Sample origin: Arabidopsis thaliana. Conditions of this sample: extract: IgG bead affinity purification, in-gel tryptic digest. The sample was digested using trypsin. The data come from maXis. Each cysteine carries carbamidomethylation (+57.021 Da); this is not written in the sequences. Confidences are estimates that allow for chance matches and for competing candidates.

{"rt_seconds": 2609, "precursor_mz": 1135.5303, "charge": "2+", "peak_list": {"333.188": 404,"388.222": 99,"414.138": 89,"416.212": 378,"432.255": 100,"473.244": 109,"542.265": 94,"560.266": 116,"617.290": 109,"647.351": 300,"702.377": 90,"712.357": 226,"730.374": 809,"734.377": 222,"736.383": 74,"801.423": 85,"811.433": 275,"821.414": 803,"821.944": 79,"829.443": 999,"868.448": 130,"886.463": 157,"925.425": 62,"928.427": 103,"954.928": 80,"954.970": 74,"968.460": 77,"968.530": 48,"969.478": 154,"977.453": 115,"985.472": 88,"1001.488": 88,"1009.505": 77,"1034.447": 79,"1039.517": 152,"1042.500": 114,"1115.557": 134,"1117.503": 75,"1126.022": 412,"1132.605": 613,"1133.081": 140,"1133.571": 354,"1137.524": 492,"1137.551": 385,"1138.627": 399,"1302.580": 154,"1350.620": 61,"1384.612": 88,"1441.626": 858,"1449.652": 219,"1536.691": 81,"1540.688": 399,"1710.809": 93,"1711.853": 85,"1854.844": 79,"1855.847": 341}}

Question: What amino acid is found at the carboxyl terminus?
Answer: That is arginine (R).

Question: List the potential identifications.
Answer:
1. TSQVGSGLVGDDDAFSSGGTVSAR [99%]

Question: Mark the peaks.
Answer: 333.188 (y(3)), 388.222 (a(4)), 416.212 (b(4)), 432.255 (y(4)), 473.244 (b(5)), 542.265 (b(6)-H2O), 560.266 (b(6)), 617.290 (b(7)), 647.351 (y(7)), 702.377 (a(8)), 712.357 (b(8)-H2O), 730.374 (b(8)), 734.377 (y(8)), 811.433 (b(9)-H2O), 821.414 (y(9)), 829.443 (b(9)), 868.448 (b(10)-H2O), 886.463 (b(10)), 968.460 (y(21)-H2O^2+), 977.453 (y(21)^2+), 1001.488 (b(11)), 1039.517 (y(11)), 1137.524 (y(12)-NH3), 1302.580 (b(14)), 1384.612 (y(14)), 1441.626 (y(15)), 1449.652 (b(15)), 1536.691 (b(16)), 1540.688 (y(16)), 1710.809 (y(18)), 1854.844 (y(20))